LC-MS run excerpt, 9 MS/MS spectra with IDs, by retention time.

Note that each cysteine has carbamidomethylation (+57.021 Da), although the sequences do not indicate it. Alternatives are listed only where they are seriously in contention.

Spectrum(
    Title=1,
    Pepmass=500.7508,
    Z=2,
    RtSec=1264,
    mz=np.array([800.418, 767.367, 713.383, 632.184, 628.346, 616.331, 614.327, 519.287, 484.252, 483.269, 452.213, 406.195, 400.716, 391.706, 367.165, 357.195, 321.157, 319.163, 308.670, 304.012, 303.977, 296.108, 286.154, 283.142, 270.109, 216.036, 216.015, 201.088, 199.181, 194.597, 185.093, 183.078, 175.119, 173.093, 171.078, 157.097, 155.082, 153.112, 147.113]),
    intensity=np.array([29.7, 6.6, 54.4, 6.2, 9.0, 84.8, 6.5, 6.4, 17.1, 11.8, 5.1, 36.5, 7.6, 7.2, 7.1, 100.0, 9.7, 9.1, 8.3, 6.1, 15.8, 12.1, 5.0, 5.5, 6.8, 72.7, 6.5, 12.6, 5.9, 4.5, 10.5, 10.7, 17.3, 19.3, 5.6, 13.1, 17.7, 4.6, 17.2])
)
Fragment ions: 147.11 is y(1); 319.16 is y(3); 406.20 is y(4); 519.29 is y(5); 616.33 is y(6); 308.67 is y(6) 2+; 713.38 is y(7); 357.20 is y(7) 2+; 800.42 is y(8); 400.72 is y(8) 2+; 201.09 is b(2); 391.71 is y(8)-H2O 2+; 183.08 is b(2)-H2O; 270.11 is b(3)-H2O; 367.17 is b(4)-H2O; 173.09 is a(2); 157.10 is int. SP-CO; 185.09 is int. SP
Best candidate: EASPPISGDK
Chance of being right: 99%
Not ruled out: none close
Matched intensity: 64% | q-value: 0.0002 | Protein's organism: Bos taurus

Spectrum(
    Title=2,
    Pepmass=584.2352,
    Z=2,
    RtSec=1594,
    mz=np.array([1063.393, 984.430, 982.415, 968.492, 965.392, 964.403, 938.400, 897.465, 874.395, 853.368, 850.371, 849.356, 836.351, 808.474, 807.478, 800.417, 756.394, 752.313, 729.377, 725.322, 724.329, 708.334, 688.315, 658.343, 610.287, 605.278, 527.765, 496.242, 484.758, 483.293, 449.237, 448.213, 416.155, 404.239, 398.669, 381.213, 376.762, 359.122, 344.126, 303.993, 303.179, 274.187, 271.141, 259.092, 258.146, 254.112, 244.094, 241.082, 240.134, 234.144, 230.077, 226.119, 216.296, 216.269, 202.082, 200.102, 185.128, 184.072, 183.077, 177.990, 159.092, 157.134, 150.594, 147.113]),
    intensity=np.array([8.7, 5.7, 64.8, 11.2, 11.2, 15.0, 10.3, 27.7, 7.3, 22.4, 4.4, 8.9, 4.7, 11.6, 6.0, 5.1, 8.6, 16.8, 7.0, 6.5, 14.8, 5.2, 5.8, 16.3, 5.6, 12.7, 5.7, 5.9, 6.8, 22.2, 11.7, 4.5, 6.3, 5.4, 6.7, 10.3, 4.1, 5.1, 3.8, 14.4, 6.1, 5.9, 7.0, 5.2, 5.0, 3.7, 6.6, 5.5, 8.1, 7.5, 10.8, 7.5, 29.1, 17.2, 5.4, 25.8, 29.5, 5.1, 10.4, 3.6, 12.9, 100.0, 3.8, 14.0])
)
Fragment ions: 147.11 is y(1); 605.28 is y(5); 752.31 is y(6); 938.40 is y(7); 230.08 is b(2); 416.16 is b(3); 258.15 is y(2)-H2O; 688.32 is y(6)-CH4SO; 874.40 is y(7)-CH4SO; 202.08 is a(2); 159.09 is imm W
Best candidate: NDWM(ox)EAEEK
Chance of being right: 90%
Not ruled out: none close
Matched intensity: 14% | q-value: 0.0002

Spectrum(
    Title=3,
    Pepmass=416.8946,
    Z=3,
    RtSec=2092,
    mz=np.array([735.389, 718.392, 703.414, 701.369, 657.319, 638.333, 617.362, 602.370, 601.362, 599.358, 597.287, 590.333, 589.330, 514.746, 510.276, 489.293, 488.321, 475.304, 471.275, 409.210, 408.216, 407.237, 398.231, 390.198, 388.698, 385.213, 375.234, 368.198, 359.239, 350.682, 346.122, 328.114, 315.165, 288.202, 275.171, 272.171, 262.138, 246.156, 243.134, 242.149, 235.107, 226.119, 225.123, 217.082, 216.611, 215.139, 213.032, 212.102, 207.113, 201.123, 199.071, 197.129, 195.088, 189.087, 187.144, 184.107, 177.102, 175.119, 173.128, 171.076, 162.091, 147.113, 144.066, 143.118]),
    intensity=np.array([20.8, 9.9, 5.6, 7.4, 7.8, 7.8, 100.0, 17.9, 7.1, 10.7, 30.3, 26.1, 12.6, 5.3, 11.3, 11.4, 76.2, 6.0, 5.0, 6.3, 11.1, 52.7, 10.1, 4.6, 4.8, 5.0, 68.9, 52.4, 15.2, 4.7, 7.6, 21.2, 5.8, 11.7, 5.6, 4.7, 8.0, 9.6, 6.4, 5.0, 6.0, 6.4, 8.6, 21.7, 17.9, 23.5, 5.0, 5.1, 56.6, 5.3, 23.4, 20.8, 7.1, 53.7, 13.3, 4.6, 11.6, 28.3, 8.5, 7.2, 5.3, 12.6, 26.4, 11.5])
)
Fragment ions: 175.12 is y(1); 272.17 is y(2); 510.28 is y(4); 638.33 is y(5); 735.39 is y(6); 368.20 is y(6) 2+; 243.13 is b(2); 225.12 is b(2)-H2O; 215.14 is a(2)
Best candidate: ELASLPQTHPR
Chance of being right: 99%
Not ruled out: none close
Matched intensity: 15% | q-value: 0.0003 | Protein's organism: Bos taurus

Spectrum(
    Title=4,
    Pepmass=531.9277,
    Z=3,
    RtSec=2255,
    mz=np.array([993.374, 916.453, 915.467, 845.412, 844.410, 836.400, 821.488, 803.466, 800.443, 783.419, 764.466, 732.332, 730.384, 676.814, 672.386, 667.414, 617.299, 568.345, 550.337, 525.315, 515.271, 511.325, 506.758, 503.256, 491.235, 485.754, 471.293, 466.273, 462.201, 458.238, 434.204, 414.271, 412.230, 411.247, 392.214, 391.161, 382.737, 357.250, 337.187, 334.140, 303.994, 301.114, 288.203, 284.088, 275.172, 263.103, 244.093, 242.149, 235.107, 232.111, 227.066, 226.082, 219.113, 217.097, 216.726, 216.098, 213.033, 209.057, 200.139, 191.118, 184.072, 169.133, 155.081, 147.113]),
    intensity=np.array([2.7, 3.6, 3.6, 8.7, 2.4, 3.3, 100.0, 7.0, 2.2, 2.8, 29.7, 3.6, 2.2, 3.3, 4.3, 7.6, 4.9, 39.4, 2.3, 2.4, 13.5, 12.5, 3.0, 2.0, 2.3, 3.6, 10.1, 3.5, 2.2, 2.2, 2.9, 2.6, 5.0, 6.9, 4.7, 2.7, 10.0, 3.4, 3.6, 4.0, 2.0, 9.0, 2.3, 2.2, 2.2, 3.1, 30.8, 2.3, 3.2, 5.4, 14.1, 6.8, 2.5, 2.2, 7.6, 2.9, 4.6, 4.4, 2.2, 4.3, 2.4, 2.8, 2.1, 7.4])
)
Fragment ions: 147.11 is y(1); 471.29 is y(4); 844.41 is y(7); 491.24 is y(8) 2+; 676.81 is y(11) 2+; 242.15 is b(2); 732.33 is y(12)-NH3 2+
Best candidate: LQNWAHEEDPQVK
Chance of being right: 90%
Not ruled out: none close
Matched intensity: 7% | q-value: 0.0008 | Protein's organism: Bos taurus
Likely co-fragmented peptide: DQGPVGPGPLK (2+, m/z 532.79): 244.09 is b(2); 301.11 is b(3); 357.25 is y(3); 414.27 is y(4); 511.33 is y(5); 568.35 is y(6); 667.41 is y(7); 764.47 is y(8); 821.49 is y(9)

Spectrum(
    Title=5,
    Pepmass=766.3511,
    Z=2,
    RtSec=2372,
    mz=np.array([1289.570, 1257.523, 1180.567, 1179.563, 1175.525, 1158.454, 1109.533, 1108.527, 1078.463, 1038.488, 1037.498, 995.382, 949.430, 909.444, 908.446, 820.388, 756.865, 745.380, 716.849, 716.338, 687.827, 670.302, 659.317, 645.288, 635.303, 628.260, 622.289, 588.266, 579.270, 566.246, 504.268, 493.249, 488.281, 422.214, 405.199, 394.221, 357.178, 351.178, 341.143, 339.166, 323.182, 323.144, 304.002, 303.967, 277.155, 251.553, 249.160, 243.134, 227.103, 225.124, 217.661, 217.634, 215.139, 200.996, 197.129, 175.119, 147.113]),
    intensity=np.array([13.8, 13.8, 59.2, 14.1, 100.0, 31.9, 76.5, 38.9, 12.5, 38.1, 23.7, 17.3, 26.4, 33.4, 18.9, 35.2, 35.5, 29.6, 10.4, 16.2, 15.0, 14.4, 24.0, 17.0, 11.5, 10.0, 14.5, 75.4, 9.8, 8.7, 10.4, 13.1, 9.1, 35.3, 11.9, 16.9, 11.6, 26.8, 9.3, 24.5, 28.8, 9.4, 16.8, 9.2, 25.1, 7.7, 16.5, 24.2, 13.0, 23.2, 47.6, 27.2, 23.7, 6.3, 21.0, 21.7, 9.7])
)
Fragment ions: 147.11 is y(1); 405.20 is y(3); 504.27 is y(4); 635.30 is y(5); 820.39 is y(7); 949.43 is y(8); 1078.46 is y(9); 1175.53 is y(10); 588.27 is y(10) 2+; 1289.57 is y(11); 645.29 is y(11) 2+; 243.13 is b(2); 357.18 is b(3); 225.12 is b(2)-H2O; 339.17 is b(3)-H2O; 566.25 is b(5)-NH3; 215.14 is a(2); 341.14 is int. NPE
Best candidate: ELNPEEGQMVEEK
Chance of being right: 99%
Not ruled out: none close
Matched intensity: 33% | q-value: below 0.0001 | Protein's organism: Bos taurus

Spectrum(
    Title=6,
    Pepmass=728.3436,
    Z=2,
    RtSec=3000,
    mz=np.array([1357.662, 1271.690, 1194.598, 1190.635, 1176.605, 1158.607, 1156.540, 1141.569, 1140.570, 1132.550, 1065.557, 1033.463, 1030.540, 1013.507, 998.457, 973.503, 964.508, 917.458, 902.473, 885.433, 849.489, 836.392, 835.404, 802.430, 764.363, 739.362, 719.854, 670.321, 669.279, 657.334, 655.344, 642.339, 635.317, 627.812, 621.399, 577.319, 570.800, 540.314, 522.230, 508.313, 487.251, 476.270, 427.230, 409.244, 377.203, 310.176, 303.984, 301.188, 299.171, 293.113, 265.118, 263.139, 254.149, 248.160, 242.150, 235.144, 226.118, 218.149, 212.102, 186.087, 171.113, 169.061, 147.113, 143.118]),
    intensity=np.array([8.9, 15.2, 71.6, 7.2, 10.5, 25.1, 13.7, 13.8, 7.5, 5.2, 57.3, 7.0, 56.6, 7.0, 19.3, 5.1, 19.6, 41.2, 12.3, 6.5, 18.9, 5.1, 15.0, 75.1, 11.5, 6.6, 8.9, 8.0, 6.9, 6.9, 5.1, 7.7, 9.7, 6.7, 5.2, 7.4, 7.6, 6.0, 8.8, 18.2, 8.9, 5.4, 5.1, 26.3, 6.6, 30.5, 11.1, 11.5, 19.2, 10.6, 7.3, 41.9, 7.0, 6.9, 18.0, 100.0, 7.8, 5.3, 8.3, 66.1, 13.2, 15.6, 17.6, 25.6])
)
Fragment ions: 147.11 is y(1); 522.23 is y(4); 635.32 is y(5); 764.36 is y(6); 835.40 is y(7); 998.46 is y(8); 1156.54 is y(10); 171.11 is b(2); 143.12 is a(2)
Best candidate: GIEGTYAELCTNK
Chance of being right: 90%
Not ruled out: none close
Matched intensity: 12% | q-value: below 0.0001 | Protein's organism: Bos taurus
Likely co-fragmented peptide: GQIQLDPQTVETK (2+, m/z 728.89): 186.09 is b(2); 248.16 is y(2); 299.17 is b(3); 377.20 is y(3); 427.23 is b(4); 476.27 is y(4); 540.31 is b(5); 577.32 is y(5); 655.34 is b(6); 802.43 is y(7); 917.46 is y(8); 1030.54 is y(9); 1158.61 is y(10); 1271.69 is y(11)

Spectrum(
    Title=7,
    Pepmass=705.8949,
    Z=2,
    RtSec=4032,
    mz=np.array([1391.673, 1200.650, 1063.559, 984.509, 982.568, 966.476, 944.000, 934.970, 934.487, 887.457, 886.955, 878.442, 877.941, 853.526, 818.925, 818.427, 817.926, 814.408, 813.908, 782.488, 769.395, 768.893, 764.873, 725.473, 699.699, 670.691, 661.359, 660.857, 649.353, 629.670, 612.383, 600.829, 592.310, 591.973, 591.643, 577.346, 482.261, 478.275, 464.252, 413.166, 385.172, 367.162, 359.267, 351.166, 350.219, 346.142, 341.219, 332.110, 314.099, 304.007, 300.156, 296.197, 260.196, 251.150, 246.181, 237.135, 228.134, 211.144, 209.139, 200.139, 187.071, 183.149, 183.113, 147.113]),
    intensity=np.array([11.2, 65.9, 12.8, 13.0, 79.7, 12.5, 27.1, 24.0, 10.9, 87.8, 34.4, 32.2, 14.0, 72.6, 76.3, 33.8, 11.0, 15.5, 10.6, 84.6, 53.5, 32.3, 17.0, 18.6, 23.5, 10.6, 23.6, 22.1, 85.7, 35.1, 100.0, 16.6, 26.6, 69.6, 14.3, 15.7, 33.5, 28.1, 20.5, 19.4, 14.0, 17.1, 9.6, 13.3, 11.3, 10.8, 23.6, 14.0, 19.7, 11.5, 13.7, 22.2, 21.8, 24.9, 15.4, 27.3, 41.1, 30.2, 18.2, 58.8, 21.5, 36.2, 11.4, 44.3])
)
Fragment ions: 147.11 is y(1); 260.20 is y(2); 1200.65 is y(11); 600.83 is y(11) 2+; 649.35 is y(12) 2+; 211.14 is b(2); 592.31 is y(11)-NH3 2+; 183.15 is a(2)
Best candidate: LPPASEQVITDLK
Chance of being right: 90%
Not ruled out: none close
Matched intensity: 17% | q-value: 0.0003 | Protein's organism: Bos taurus
Likely co-fragmented peptide: EDSVEAGLPLQVR (2+, m/z 706.87): 332.11 is b(3); 612.38 is y(5); 782.49 is y(7); 853.53 is y(8); 982.57 is y(9)

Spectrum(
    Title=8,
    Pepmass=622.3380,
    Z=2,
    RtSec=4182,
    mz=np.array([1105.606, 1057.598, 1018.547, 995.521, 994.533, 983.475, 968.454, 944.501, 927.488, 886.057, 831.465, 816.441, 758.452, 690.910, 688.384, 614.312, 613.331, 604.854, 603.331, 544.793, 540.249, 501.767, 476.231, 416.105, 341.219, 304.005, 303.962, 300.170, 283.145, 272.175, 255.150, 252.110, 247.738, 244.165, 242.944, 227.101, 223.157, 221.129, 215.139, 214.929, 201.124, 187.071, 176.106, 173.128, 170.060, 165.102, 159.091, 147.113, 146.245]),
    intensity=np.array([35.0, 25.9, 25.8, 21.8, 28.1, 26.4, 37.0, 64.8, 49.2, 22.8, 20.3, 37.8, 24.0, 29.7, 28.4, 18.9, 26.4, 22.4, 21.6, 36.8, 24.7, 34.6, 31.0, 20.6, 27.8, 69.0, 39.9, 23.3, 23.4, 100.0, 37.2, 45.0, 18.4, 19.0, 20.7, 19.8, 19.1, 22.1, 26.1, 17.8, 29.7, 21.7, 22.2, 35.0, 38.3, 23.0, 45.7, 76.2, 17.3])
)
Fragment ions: 147.11 is y(1); 476.23 is y(4); 688.38 is y(6); 816.44 is y(7); 944.50 is y(8); 1057.60 is y(9); 300.17 is b(2); 272.18 is a(2); 613.33 is p-H2O 2+; 341.22 is int. QVL; 159.09 is imm W
Best candidate: WLQQVLAEEK
Chance of being right: 99%
Not ruled out: none close
Matched intensity: 31% | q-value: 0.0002 | Protein's organism: Bos taurus

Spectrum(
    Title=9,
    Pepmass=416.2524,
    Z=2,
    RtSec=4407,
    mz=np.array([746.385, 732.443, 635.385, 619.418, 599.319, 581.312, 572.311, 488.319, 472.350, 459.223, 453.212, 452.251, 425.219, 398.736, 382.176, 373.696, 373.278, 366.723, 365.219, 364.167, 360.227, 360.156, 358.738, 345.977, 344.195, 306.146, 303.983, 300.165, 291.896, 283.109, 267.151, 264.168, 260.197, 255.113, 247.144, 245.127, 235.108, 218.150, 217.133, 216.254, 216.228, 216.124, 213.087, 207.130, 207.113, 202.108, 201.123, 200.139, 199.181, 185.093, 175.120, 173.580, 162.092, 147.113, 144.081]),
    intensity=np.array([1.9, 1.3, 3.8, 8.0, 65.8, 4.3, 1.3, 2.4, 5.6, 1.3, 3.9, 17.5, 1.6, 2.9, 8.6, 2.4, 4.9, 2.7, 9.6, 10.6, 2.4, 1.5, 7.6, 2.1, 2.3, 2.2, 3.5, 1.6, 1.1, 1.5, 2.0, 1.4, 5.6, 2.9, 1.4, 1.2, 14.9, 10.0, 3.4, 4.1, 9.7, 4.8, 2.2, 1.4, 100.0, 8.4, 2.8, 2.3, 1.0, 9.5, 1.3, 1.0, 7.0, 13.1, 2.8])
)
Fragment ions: 147.11 is y(1); 260.20 is y(2); 373.28 is y(3); 472.35 is y(4); 619.42 is y(5); 358.74 is y(6) 2+; 213.09 is b(2); 360.16 is b(3); 459.22 is b(4); 572.31 is b(5); 185.09 is a(2)
Best candidate: DPFVLIK
Chance of being right: 99%
Not ruled out: none close
Matched intensity: 15% | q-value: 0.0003 | Protein's organism: Bos taurus
Likely co-fragmented peptide: SFFSFAK (2+, m/z 417.21): 218.15 is y(2); 235.11 is b(2); 365.22 is y(3); 382.18 is b(3); 452.25 is y(4); 599.32 is y(5); 746.39 is y(6)

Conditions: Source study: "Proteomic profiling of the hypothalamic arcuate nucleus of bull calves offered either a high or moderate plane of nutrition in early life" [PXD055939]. Species of origin: Bos taurus. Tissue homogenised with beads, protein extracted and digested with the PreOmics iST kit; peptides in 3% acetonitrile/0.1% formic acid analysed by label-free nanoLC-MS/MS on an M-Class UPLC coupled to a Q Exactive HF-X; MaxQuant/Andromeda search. Recorded for this sample: material: hypothalamic arcuate nucleus. Enzyme used for proteolysis: trypsin. MS/MS fragmentation: HCD.